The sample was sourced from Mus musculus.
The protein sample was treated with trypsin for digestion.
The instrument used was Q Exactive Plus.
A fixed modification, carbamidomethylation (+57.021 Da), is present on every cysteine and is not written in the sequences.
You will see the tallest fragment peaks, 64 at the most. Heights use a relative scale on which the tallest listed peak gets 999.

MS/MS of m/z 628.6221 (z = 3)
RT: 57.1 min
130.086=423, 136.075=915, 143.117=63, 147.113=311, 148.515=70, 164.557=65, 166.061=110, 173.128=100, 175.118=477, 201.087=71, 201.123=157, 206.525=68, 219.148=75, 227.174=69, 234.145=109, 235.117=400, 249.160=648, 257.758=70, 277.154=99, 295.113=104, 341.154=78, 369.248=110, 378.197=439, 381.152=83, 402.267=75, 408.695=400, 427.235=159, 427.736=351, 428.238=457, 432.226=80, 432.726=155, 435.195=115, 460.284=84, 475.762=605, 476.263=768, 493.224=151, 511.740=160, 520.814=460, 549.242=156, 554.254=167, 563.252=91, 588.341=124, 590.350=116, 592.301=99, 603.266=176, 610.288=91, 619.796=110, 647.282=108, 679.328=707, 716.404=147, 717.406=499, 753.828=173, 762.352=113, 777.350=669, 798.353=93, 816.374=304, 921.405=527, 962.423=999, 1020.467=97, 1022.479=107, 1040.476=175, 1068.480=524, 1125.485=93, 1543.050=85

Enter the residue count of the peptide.
The peptide has 18 residues.

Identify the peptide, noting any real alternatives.
RYDGGLDSGFHSVDSGSK
Reliability: 0.99

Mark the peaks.
- y1-NH3, 130.086
- Y immonium, 136.075
- y1, 147.113
- y2, 234.145
- y4, 378.197
- y8++, 408.695
- b3, 435.195
- y5, 493.224
- b5, 549.242
- y11++, 554.254
- y6, 592.301
- b11++, 603.266
- y7, 679.328
- b14++, 753.828
- b7, 777.350
- y8, 816.374
- b9, 921.405
- y10, 1020.467
- a10, 1040.476
- b10, 1068.480

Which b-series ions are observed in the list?
b3, b5, b7, b9, b10, b11 and b14.